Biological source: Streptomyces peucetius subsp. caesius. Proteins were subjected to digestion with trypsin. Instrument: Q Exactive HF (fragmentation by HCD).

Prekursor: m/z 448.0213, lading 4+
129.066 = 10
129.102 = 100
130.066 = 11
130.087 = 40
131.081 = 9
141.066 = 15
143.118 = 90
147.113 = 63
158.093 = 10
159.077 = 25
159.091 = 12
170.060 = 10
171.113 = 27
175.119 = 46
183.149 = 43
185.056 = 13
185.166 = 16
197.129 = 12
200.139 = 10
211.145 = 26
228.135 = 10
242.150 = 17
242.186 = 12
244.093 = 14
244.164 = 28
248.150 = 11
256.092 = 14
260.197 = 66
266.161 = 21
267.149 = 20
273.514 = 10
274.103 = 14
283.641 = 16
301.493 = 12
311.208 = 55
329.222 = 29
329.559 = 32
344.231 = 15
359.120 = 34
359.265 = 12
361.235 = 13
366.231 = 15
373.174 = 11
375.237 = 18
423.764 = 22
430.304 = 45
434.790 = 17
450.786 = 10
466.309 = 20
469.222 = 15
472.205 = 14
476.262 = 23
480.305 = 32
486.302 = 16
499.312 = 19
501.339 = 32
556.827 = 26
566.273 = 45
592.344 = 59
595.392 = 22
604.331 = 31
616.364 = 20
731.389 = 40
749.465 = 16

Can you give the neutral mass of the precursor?
(m/z − 1.00728) × 4 = 1788.056 Da.

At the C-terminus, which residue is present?
Residue: lysine (K).

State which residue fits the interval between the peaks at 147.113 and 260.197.
It works out to 113.084, which fits leucine or isoleucine (L/I) (residue mass 113.084).

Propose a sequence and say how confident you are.
HKIEKLPLVDDAGILK
Posterior probability: 99%

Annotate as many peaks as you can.
147.113 (y1), 260.197 (y2), 430.304 (y4), 501.339 (y5), 616.364 (y6), 731.389 (y7), 266.161 (b2), 749.465 (b6), 375.237 (b6²⁺), 423.764 (b7²⁺), 480.305 (b8²⁺), 129.102 (y1-H2O), 130.087 (y1-NH3), 242.186 (y2-H2O), 248.150 (b2-H2O), 361.235 (b3-H2O), 366.231 (b6-H2O²⁺), 242.150 (int AGI), 244.093 (int DAG), 359.120 (int DDAG)

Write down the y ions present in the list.
y1, y2, y4, y5, y6 and y7.

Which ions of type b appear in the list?
b2, b6, b7 and b8.

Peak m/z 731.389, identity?
Ion: y7. m/z: 731.389. Corresponds to the last 7 residues (DDAGILK), charge 1+.

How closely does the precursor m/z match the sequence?
Compared with the calculated m/z (448.0200), the error amounts to +2.9 ppm.